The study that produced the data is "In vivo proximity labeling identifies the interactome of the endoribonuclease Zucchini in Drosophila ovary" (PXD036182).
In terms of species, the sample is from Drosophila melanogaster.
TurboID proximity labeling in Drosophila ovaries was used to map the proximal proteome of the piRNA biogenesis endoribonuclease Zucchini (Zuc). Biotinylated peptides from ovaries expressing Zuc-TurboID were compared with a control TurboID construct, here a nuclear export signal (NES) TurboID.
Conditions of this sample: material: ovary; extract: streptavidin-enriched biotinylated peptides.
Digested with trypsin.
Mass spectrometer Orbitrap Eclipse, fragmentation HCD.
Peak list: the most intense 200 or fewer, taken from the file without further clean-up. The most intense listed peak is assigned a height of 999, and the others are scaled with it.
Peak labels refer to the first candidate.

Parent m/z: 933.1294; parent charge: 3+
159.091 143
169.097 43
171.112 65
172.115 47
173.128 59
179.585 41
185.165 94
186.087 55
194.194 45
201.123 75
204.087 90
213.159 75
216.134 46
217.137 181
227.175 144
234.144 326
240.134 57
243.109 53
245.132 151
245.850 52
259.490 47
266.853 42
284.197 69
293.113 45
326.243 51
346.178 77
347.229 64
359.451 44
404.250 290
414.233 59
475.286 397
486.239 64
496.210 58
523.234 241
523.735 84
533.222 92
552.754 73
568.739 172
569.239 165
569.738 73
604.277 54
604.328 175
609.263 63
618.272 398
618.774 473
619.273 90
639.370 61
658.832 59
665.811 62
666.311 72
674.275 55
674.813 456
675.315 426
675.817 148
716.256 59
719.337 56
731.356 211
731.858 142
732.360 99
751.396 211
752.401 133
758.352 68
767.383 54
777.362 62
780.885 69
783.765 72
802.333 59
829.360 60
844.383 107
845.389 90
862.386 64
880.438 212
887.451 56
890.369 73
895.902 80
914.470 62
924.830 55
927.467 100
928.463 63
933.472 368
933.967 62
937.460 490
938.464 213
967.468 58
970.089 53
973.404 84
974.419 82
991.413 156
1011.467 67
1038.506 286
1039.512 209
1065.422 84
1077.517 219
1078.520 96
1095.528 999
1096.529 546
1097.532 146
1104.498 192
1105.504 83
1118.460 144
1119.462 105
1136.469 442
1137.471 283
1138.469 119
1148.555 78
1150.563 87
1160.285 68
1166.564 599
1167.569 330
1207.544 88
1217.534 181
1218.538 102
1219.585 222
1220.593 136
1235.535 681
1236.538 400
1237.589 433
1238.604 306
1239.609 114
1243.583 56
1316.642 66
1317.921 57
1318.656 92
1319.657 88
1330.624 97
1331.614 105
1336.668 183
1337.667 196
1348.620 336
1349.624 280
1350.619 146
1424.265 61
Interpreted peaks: 234.144 (y2 +SK) | 347.229 (y3 +I) | 404.250 (y4 +G) | 475.286 (y5 +A) | 604.328 (y6 +E) | 751.396 (y7 +F) | 880.438 (y8 +E) | 937.460 (y9 +G) | 1038.506 (y10 +T) | 1095.528 (y11 +G) | 1166.564 (y12 +A) | 1336.668 (y14 +VA) | 245.132 (b2 +MI) | 346.178 (b3 +T) | 719.337 (b7) | 1065.422 (b10 +ADC[Carbamidomethyl]) | 1136.469 (b11 +A) | 1235.535 (b12 +V) | 1348.620 (b13 +L) | 216.134 (y2-H2O) | 1077.517 (y11-H2O) | 1148.555 (y12-H2O) | 1219.585 (y13-H2O) | 1318.656 (y14-H2O) | 486.239 (b5-H2O) | 1118.460 (b11-H2O) | 1217.534 (b12-H2O) | 217.137 (a2) | 1207.544 (a12) | 171.112 (AV internal) | 173.128 (IS-CO internal) | 185.165 (VL-CO internal) | 201.123 (IS internal) | 213.159 (VL internal) | 227.175 (LI internal) | 284.197 (AVL internal) | 326.243 (VLI internal) | 752.401 (y7 M+1) | 938.464 (y9 M+1) | 1039.512 (y10 M+1) | 1078.520 (y11-H2O M+1) | 1096.529 (y11 M+1) | 1097.532 (y11 M+2) | 1119.462 (b11-H2O M+1) | 1137.471 (b11 M+1) | 1138.469 (b11 M+2) | 1167.569 (y12 M+1) | 1218.538 (b12-H2O M+1) | 1220.593 (y13-H2O M+1) | 1236.538 (b12 M+1) | 1319.657 (y14-H2O M+1) | 1337.667 (y14 M+1) | 1349.624 (b13 M+1) | 1350.619 (b13 M+2)
Possible identities:
1. MITGTSQADC[Carbamidomethyl]AVLIVAAGTGEFEAGISK [almost certain]
Mods: carbamidomethylation on C10
Elemental formula: C119H197N31O42S2
Theoretical neutral mass: 2796.3674 Da
Explained intensity: 57%
Cleavages seen: 19 of 27
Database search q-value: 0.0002
Observed mass: 2796.366 Da